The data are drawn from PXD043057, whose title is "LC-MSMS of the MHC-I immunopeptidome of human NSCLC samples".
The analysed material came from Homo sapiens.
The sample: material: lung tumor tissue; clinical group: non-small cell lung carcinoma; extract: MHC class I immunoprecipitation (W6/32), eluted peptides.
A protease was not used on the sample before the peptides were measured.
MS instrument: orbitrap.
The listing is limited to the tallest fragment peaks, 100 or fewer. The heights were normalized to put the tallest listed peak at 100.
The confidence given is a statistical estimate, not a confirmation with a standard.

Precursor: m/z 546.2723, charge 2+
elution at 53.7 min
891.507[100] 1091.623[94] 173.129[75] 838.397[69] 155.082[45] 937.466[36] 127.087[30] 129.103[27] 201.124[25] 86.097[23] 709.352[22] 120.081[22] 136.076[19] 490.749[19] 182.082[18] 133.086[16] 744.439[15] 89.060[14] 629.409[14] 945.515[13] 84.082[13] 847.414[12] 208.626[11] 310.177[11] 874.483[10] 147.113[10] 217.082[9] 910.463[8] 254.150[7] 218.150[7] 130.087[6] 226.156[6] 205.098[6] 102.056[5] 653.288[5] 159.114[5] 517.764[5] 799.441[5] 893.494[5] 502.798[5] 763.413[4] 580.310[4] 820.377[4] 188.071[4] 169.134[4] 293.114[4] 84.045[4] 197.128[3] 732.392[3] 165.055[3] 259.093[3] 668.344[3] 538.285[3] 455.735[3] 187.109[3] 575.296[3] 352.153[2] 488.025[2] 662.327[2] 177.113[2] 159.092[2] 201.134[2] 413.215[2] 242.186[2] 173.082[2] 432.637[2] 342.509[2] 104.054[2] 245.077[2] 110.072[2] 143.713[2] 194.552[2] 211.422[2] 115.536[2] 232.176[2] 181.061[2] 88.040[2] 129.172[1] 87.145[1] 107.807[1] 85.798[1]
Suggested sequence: GPVEERLEY
Probability correct: 99%
Other candidates: n/a
Formula: C48H74N12O17 | Theoretical neutral mass: 1090.5295 Da | Protein: Methionine synthase (MTR, Q99707) | Protein positions: 669-677 | Protein's organism: Homo sapiens | Observed mass: 1090.530 Da | Order taken from the database: L7-E8
Matched peaks: y1 at 182.08 | y4 at 580.31 | y5 at 709.35 | y6 at 838.40 | y7 at 937.47 | y8^2 at 517.76 | b2 at 155.08 | b3 at 254.15 | b6 at 668.34 | b8 at 910.46 | b8^2 at 455.74 | y2-H2O at 293.11 | y6-H2O at 820.38 | b7-H2O at 763.41 | a2 at 127.09 | a3 at 226.16 | Imm-E-H2O at 84.05 | Imm-L/I at 86.10 | Imm-E at 102.06 | Imm-Y at 136.08
Likely interfering peptide: SIFDGRVVAK [z=2] - y1 at 147.11 | b2 at 201.12 | y2 at 218.15 | y6 at 629.41 | y7 at 744.44 | b8 at 874.48 | y8 at 891.51 | b9 at 945.52